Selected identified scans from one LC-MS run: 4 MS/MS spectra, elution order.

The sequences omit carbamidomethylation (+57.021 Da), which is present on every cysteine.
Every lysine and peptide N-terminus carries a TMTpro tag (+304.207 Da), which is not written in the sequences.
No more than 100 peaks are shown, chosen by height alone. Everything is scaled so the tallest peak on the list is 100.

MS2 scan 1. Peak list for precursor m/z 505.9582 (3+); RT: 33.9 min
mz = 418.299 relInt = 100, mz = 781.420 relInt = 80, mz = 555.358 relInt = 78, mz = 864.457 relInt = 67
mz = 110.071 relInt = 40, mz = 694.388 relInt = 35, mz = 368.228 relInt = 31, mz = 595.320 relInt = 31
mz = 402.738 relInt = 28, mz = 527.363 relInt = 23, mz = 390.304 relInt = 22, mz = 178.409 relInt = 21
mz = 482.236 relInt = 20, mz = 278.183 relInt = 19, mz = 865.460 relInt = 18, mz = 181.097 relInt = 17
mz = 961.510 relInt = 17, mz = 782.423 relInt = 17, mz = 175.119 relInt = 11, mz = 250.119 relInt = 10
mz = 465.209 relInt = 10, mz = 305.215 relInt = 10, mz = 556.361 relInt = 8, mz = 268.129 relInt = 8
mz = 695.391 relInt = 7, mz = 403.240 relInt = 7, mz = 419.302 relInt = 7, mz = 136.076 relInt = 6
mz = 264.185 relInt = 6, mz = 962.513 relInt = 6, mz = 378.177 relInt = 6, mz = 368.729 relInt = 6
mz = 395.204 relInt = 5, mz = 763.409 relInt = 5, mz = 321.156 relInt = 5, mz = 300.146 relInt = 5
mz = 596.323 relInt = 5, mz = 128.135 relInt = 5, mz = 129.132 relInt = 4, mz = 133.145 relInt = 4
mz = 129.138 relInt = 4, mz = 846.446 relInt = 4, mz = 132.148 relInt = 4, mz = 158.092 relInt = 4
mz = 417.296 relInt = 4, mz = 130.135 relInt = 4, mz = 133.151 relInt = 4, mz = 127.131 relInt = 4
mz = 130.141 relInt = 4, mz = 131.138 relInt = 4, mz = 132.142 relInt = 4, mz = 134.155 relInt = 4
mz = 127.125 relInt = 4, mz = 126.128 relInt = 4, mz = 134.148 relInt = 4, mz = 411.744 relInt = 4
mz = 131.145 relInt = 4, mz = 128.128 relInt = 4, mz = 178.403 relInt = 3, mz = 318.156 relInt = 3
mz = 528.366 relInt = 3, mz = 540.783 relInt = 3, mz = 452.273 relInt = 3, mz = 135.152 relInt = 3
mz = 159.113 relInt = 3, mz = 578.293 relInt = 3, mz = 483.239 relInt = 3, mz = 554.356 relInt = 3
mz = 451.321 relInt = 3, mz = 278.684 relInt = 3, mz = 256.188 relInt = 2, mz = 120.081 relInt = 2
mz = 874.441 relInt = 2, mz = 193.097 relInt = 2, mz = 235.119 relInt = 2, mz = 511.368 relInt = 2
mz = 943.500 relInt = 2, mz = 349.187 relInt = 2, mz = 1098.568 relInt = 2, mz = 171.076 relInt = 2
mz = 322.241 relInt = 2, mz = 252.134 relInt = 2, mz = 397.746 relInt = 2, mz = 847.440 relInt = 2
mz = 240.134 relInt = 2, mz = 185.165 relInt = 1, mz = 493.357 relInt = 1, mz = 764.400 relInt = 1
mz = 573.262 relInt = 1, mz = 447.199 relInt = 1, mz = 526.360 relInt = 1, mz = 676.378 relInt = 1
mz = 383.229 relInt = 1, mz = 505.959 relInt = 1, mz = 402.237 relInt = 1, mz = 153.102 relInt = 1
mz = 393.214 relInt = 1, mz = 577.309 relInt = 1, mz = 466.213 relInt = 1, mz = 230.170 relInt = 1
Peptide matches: {"IHPT[Dehydrated]SVISGYR": "90%"}
Chemical formula: C63[13C]7H111N17[15N]2O18; Bond coverage: 9 of 10; Protein match: T-complex protein 1 subunit alpha (TCP1, P17987)
Ion assignments:
| m/z | ion |
|---|---|
| 110.071 | H immonium |
| 126.128 | reporter |
| 127.125 | reporter |
| 127.131 | reporter |
| 128.128 | reporter |
| 128.135 | reporter |
| 129.132 | reporter |
| 129.138 | reporter |
| 130.135 | reporter |
| 130.141 | reporter |
| 131.138 | reporter |
| 131.145 | reporter |
| 132.142 | reporter |
| 132.148 | reporter |
| 133.145 | reporter |
| 133.151 | reporter |
| 134.148 | reporter |
| 134.155 | reporter |
| 135.152 | reporter |
| 136.076 | Y immonium |
| 153.102 | int. PT[Dehydrated]-CO |
| 158.092 | y1-NH3 |
| 171.076 | int. T[Dehydrated]S |
| 175.119 | y1 |
| 181.097 | int. PT[Dehydrated] |
| 235.119 | int. HP |
| 250.119 | int. PT[Dehydrated]S-H2O |
| 268.129 | int. PT[Dehydrated]S |
| 278.183 | b2++ |
| 278.684 | b2++ 13C |
| 300.146 | int. HPT[Dehydrated]-H2O |
| 305.215 | cleaved tag |
| 318.156 | int. HPT[Dehydrated] |
| 321.156 | y2-NH3 |
| 368.228 | b4++ |
| 368.729 | b4++ 13C |
| 378.177 | y3-NH3 |
| 383.229 | int. T[Dehydrated]SVI |
| 390.304 | a1 |
| 395.204 | y3 |
| 402.738 | b5-H2O++ |
| 403.240 | b5-H2O++ 13C |
| 411.744 | b5++ |
| 418.299 | b1 |
| 419.302 | b1 13C |
| 452.273 | b6-H2O++ |
| 465.209 | y4-NH3 |
| 466.213 | y4-NH3 13C |
| 482.236 | y4 |
| 483.239 | y4 13C |
| 505.959 | p+++ |
| 527.363 | a2 |
| 528.366 | a2 13C |
| 540.783 | y10-H2O++ |
| 555.358 | b2 |
| 556.361 | b2 13C |
| 577.309 | y5-H2O |
| 578.293 | y5-NH3 |
| 595.320 | y5 |
| 596.323 | y5 13C |
| 676.378 | y6-H2O |
| 694.388 | y6 |
| 695.391 | y6 13C |
| 763.409 | y7-H2O |
| 764.400 | y7-NH3 |
| 781.420 | y7 |
| 782.423 | y7 13C |
| 846.446 | y8-H2O |
| 864.457 | y8 |
| 865.460 | y8 13C |
| 943.500 | y9-H2O |
| 961.510 | y9 |
| 962.513 | y9 13C |
| 1098.568 | y10 |

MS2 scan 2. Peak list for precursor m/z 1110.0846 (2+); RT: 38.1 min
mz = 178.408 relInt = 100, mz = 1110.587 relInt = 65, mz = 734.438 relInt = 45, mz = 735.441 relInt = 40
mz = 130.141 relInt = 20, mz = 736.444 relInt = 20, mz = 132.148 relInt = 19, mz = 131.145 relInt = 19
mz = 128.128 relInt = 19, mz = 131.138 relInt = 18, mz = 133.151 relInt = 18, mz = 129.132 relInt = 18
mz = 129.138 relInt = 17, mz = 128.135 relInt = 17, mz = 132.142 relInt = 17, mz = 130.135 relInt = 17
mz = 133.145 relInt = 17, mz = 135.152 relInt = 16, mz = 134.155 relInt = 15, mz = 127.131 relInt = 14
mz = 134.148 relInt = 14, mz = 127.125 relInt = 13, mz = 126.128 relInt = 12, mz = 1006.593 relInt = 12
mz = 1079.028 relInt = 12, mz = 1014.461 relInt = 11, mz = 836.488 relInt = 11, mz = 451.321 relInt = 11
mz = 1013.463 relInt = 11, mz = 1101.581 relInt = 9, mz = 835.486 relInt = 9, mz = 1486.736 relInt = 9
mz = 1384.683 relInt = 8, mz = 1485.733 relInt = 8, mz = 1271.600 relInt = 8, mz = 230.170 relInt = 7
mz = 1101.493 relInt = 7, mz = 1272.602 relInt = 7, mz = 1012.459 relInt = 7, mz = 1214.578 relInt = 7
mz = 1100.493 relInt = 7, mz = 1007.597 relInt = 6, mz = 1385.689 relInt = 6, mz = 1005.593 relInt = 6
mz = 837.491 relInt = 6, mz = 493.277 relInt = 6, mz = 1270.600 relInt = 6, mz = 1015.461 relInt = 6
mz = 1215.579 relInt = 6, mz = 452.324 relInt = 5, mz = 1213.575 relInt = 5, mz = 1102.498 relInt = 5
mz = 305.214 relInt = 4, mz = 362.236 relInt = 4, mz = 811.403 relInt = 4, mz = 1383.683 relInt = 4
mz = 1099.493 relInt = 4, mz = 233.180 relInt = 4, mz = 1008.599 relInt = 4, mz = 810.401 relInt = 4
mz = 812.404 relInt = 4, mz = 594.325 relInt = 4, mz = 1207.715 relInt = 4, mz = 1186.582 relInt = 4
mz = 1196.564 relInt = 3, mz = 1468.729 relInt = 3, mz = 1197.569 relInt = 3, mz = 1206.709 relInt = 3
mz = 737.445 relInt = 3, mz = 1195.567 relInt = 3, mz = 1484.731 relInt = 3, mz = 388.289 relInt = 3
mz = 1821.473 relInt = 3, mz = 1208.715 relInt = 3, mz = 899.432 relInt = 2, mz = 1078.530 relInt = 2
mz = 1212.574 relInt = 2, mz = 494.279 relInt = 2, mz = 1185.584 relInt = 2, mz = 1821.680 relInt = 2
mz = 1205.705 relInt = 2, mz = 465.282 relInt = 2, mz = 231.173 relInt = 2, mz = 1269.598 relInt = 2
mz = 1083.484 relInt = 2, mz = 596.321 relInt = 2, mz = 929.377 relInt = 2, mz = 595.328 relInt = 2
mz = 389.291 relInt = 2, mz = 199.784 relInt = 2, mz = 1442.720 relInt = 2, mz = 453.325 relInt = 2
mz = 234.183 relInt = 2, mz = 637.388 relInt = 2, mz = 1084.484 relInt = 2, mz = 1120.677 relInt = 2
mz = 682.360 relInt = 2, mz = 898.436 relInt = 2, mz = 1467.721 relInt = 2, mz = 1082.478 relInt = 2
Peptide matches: {"GMTSESDSIGLTPGEK via the M+2 peak": "99%"}
Chemical formula: C81[13C]14H159N19[15N]4O34S; Bond coverage: 12 of 15; Protein match: DNA mismatch repair protein Msh6 (MSH6, P52701)
Ion assignments:
| m/z | ion |
|---|---|
| 126.128 | reporter |
| 127.125 | reporter |
| 127.131 | reporter |
| 128.128 | reporter |
| 128.135 | reporter |
| 129.132 | reporter |
| 129.138 | reporter |
| 130.135 | reporter |
| 130.141 | reporter |
| 131.138 | reporter |
| 131.145 | reporter |
| 132.142 | reporter |
| 132.148 | reporter |
| 133.145 | reporter |
| 133.151 | reporter |
| 134.148 | reporter |
| 134.155 | reporter |
| 135.152 | reporter |
| 305.214 | cleaved tag |
| 362.236 | b1 |
| 451.321 | y1 |
| 452.324 | y1 13C |
| 453.325 | y1 13C2 |
| 465.282 | a2 |
| 493.277 | b2 |
| 494.279 | b2 13C |
| 594.325 | b3 |
| 595.328 | b3 13C |
| 637.388 | y3 |
| 734.438 | y4 |
| 735.441 | y4 13C |
| 736.444 | y4 13C2 |
| 737.445 | y4 13C3 |
| 810.401 | b5 |
| 811.403 | b5 13C |
| 812.404 | b5 13C2 |
| 835.486 | y5 |
| 836.488 | y5 13C |
| 837.491 | y5 13C2 |
| 1005.593 | y7 |
| 1006.593 | y7 13C |
| 1007.597 | y7 13C2 |
| 1008.599 | y7 13C3 |
| 1012.459 | b7 |
| 1013.463 | b7 13C |
| 1014.461 | b7 13C2 |
| 1015.461 | b7 13C3 |
| 1099.493 | b8 |
| 1100.493 | b8 13C |
| 1101.493 | b8 13C2 |
| 1102.498 | b8 13C3 |
| 1205.705 | y9 |
| 1206.709 | y9 13C |
| 1207.715 | y9 13C2 |
| 1208.715 | y9 13C3 |
| 1212.574 | b9 |
| 1213.575 | b9 13C |
| 1214.578 | b9 13C2 |
| 1215.579 | b9 13C3 |
| 1269.598 | b10 |
| 1270.600 | b10 13C |
| 1271.600 | b10 13C2 |
| 1272.602 | b10 13C3 |

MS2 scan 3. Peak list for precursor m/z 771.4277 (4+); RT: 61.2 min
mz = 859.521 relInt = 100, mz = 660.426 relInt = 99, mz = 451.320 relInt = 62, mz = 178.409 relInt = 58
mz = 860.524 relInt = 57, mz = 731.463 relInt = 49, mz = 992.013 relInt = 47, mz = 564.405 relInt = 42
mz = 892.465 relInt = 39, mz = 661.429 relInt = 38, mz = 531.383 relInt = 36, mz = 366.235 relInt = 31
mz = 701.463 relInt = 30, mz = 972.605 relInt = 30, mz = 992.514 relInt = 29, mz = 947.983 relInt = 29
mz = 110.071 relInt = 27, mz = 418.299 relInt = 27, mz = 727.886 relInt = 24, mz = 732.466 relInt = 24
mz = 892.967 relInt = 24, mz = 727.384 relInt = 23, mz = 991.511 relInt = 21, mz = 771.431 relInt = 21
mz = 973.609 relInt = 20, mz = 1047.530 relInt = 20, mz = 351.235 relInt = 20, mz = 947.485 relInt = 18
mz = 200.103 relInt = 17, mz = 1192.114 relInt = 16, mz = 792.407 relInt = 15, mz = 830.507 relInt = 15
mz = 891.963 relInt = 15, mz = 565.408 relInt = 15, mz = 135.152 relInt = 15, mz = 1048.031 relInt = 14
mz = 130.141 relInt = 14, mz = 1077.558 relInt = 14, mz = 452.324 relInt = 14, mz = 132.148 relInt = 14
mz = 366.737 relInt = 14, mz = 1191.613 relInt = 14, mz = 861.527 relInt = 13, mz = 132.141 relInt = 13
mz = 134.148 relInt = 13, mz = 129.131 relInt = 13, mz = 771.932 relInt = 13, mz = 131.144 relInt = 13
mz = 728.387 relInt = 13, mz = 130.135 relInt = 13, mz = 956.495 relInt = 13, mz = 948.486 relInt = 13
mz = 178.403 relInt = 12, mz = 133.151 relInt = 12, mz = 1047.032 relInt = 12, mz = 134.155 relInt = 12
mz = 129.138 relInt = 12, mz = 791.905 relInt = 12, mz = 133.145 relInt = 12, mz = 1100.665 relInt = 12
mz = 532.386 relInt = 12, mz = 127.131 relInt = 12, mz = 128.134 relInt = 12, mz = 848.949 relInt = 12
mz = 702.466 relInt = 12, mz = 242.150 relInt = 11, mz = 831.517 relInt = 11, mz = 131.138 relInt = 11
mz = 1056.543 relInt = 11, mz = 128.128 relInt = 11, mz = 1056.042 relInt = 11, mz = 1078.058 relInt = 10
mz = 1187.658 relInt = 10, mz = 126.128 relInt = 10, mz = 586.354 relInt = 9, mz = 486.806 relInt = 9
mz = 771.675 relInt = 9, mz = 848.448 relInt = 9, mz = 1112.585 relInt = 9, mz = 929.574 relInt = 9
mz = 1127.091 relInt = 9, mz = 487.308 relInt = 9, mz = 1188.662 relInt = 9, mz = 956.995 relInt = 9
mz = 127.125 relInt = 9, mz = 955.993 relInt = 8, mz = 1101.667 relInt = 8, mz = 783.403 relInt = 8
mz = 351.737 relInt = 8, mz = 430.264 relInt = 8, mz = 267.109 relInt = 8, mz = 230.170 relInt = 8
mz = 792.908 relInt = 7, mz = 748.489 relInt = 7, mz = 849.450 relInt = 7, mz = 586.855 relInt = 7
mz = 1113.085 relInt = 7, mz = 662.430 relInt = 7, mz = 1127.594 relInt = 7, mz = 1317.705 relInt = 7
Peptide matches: {"LLEAQLQAQSLEHEEEVEHLK via the M+1 peak": "99%"}
Chemical formula: C123[13C]14H223N31[15N]4O44; Bond coverage: 18 of 20; Protein match: Unconventional myosin-Vb (MYO5B, Q9ULV0)
Ion assignments:
| m/z | ion |
|---|---|
| 110.071 | H immonium |
| 126.128 | reporter |
| 127.125 | reporter |
| 127.131 | reporter |
| 128.128 | reporter |
| 128.134 | reporter |
| 129.131 | reporter |
| 129.138 | reporter |
| 130.135 | reporter |
| 130.141 | reporter |
| 131.138 | reporter |
| 131.144 | reporter |
| 132.141 | reporter |
| 132.148 | reporter |
| 133.145 | reporter |
| 133.151 | reporter |
| 134.148 | reporter |
| 134.155 | reporter |
| 135.152 | reporter |
| 200.103 | int. AQ |
| 242.150 | int. QL |
| 267.109 | int. EH |
| 351.235 | y3++ |
| 351.737 | y3++ 13C |
| 418.299 | b1 |
| 451.320 | y1 |
| 452.324 | y1 13C |
| 531.383 | b2 |
| 532.386 | b2 13C |
| 564.405 | y2 |
| 565.408 | y2 13C |
| 660.426 | b3 |
| 661.429 | b3 13C |
| 662.430 | b3 13C2 |
| 701.463 | y3 |
| 702.466 | y3 13C |
| 727.384 | y9++ |
| 727.886 | y9++ 13C |
| 728.387 | y9++ 13C2 |
| 731.463 | b4 |
| 732.466 | b4 13C |
| 791.905 | y10++ |
| 792.407 | y10++ 13C |
| 792.908 | y10++ 13C2 |
| 830.507 | y4 |
| 831.517 | y4 13C |
| 848.448 | y11++ |
| 848.949 | y11++ 13C |
| 849.450 | y11++ 13C2 |
| 859.521 | b5 |
| 860.524 | b5 13C |
| 861.527 | b5 13C2 |
| 891.963 | y12++ |
| 892.465 | y12++ 13C |
| 892.967 | y12++ 13C2 |
| 929.574 | y5 |
| 947.485 | y13-NH3++ |
| 947.983 | y13-NH3++ 13C |
| 948.486 | y13-NH3++ 13C2 |
| 955.993 | y13++ |
| 956.495 | y13++ 13C |
| 956.995 | y13++ 13C2 |
| 972.605 | b6 |
| 973.609 | b6 13C |
| 991.511 | y14++ |
| 992.013 | y14++ 13C |
| 992.514 | y14++ 13C2 |
| 1047.032 | y15-NH3++ |
| 1047.530 | y15-NH3++ 13C |
| 1048.031 | y15-NH3++ 13C2 |
| 1100.665 | b7 |
| 1101.667 | b7 13C |
| 1187.658 | y7 |
| 1188.662 | y7 13C |

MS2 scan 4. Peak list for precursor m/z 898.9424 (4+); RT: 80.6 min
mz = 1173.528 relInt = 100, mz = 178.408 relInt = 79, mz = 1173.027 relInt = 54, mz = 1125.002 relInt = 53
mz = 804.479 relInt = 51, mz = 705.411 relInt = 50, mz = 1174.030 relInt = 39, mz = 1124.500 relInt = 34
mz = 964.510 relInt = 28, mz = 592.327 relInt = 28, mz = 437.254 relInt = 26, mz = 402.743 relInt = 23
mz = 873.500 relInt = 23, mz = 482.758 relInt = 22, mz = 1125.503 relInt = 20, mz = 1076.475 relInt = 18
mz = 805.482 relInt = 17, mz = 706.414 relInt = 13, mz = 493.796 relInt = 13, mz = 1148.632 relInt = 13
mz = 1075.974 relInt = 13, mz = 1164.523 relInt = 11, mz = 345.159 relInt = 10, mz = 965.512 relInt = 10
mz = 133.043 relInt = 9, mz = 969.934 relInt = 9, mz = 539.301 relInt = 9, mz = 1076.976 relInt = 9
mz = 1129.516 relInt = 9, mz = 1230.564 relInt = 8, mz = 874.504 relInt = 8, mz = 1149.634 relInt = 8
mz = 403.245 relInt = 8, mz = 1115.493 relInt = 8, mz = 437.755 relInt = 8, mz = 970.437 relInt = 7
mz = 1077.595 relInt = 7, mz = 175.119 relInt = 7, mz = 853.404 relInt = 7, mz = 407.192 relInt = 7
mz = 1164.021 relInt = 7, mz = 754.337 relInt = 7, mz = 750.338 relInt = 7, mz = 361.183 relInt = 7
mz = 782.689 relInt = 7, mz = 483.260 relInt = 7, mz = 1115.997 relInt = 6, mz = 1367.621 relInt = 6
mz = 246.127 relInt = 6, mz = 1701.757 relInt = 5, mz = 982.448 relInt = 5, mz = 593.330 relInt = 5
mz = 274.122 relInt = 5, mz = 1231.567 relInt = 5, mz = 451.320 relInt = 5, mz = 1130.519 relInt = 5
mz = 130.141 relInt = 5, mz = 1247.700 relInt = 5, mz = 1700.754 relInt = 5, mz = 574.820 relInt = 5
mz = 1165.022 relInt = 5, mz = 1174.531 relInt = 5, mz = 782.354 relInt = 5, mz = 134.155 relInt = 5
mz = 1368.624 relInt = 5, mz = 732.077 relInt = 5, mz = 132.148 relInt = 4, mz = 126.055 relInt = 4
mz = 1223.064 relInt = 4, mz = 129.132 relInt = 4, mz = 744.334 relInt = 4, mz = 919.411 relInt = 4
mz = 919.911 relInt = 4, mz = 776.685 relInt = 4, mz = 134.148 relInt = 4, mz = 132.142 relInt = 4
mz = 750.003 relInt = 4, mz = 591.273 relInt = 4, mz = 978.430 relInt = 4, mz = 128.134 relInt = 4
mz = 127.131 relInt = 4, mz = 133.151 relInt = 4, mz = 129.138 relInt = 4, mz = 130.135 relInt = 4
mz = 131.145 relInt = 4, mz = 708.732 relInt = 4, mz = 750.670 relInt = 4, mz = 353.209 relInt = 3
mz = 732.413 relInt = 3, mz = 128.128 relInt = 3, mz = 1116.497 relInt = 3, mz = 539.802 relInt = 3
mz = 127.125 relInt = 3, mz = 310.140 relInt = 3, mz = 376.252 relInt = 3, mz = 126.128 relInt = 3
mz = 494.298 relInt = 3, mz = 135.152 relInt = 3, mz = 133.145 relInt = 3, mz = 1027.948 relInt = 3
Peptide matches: {"ASEIVCLAVPPPDTHGFEHTFEVYTEGER via the M+1 peak": "99%"}
Chemical formula: C154[13C]7H240N38[15N]2O51S; Bond coverage: 22 of 28; Protein match: Arf-GAP with Rho-GAP domain, ANK repeat and PH domain-containing protein 1 (ARAP1, Q96P48)
Ion assignments:
| m/z | ion |
|---|---|
| 126.128 | reporter |
| 127.125 | reporter |
| 127.131 | reporter |
| 128.128 | reporter |
| 128.134 | reporter |
| 129.132 | reporter |
| 129.138 | reporter |
| 130.135 | reporter |
| 130.141 | reporter |
| 131.145 | reporter |
| 132.142 | reporter |
| 132.148 | reporter |
| 133.043 | C(cam) immonium |
| 133.145 | reporter |
| 133.151 | reporter |
| 134.148 | reporter |
| 134.155 | reporter |
| 135.152 | reporter |
| 175.119 | y1 |
| 246.127 | int. CL-CO |
| 274.122 | int. CL |
| 310.140 | int. PPD |
| 345.159 | int. CLA |
| 361.183 | y3 |
| 376.252 | b1 |
| 407.192 | int. PPPD |
| 591.273 | y5 |
| 592.327 | b3 |
| 593.330 | b3 13C |
| 705.411 | b4 |
| 706.414 | b4 13C |
| 750.003 | y19+++ |
| 750.338 | y19+++ 13C |
| 750.670 | y19+++ 13C2 |
| 754.337 | y6 |
| 782.354 | y20+++ |
| 782.689 | y20+++ 13C |
| 804.479 | b5 |
| 805.482 | b5 13C |
| 853.404 | y7 |
| 919.411 | y15++ |
| 919.911 | y15++ 13C |
| 964.510 | b6 |
| 965.512 | b6 13C |
| 969.934 | y16++ |
| 970.437 | y16++ 13C |
| 982.448 | y8 |
| 1075.974 | y18++ |
| 1076.475 | y18++ 13C |
| 1076.976 | y18++ 13C2 |
| 1077.595 | b7 |
| 1115.493 | y19-H2O++ |
| 1115.997 | y19-H2O++ 13C |
| 1116.497 | y19-H2O++ 13C2 |
| 1124.500 | y19++ |
| 1125.002 | y19++ 13C |
| 1125.503 | y19++ 13C2 |
| 1129.516 | y9 |
| 1130.519 | y9 13C |
| 1148.632 | b8 |
| 1149.634 | b8 13C |
| 1164.021 | y20-H2O++ |
| 1164.523 | y20-NH3++ |
| 1165.022 | y20-NH3++ 13C |
| 1173.027 | y20++ |
| 1173.528 | y20++ 13C |
| 1174.030 | y20++ 13C2 |
| 1174.531 | y20++ 13C3 |
| 1230.564 | y10 |
| 1231.567 | y10 13C |
| 1247.700 | b9 |
| 1367.621 | y11 |
| 1368.624 | y11 13C |
| 1700.754 | y14 |
| 1701.757 | y14 13C |

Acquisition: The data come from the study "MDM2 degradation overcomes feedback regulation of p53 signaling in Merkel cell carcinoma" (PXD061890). Organism of origin: Homo sapiens. Peptides were generated by digestion with trypsin. Fragmentation by HCD; spectra measured on Orbitrap Fusion Lumos.